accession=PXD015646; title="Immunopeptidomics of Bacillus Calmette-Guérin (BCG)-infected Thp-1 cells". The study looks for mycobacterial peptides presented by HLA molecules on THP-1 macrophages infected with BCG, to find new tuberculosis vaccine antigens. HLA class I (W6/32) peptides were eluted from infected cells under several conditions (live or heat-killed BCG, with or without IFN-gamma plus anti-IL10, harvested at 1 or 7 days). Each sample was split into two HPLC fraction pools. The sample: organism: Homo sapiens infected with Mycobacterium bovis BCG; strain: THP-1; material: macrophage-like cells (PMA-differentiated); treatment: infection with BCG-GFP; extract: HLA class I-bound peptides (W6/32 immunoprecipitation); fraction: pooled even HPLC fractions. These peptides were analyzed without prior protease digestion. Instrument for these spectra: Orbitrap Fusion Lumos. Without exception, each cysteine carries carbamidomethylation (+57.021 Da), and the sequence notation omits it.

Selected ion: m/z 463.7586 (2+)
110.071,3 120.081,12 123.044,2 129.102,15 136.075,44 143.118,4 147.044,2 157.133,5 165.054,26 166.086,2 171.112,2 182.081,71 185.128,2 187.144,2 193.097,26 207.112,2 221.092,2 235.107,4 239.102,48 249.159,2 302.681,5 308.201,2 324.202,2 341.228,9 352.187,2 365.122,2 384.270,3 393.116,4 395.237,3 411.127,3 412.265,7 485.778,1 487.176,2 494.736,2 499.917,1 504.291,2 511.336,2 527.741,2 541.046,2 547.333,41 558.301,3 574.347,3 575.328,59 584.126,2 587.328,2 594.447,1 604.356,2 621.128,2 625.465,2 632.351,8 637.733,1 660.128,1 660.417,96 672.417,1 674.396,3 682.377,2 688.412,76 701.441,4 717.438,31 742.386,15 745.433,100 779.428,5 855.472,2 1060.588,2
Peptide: ALRAYLGY (99%)
PTMs: none | Molecular formula: C44H67N11O11 | Precursor error: +0.5 ppm | Bond coverage: 7 of 7 | Protein match: CCAAT/enhancer-binding protein beta (CEBPB, P17676)
Fragment matches:
110.071,3 [?] 120.081,12 [?] 123.044,2 [?] 129.102,15 [?] 136.075,44 [Imm-Y] 143.118,4 [int LG-CO] 147.044,2 [?] 157.133,5 [a2] 165.054,26 [?] 166.086,2 [?] 171.112,2 [int LG] 182.081,71 [y1] 185.128,2 [b2] 187.144,2 [?] 193.097,26 [?] 207.112,2 [int AY-CO] 221.092,2 [y2-H2O] 235.107,4 [int AY] 239.102,48 [y2] 249.159,2 [?] 302.681,5 [?] 308.201,2 [?] 324.202,2 [b3-NH3] 341.228,9 [b3] 352.187,2 [y3] 365.122,2 [?] 384.270,3 [a4] 393.116,4 [?] 395.237,3 [b4-NH3] 411.127,3 [?] 412.265,7 [b4] 485.778,1 [?] 487.176,2 [?] 494.736,2 [?] 499.917,1 [?] 504.291,2 [int LRAY] 511.336,2 [?] 527.741,2 [?] 541.046,2 [?] 547.333,41 [a5] 558.301,3 [b5-NH3] 574.347,3 [?] 575.328,59 [b5] 584.126,2 [?] 587.328,2 [?] 594.447,1 [?] 604.356,2 [?] 621.128,2 [?] 625.465,2 [?] 632.351,8 [?] 637.733,1 [?] 660.128,1 [?] 660.417,96 [a6] 672.417,1 [?] 674.396,3 [?] 682.377,2 [?] 688.412,76 [b6] 701.441,4 [?] 717.438,31 [a7] 742.386,15 [y6] 745.433,100 [b7] 779.428,5 [?] 855.472,2 [y7] 1060.588,2 [?]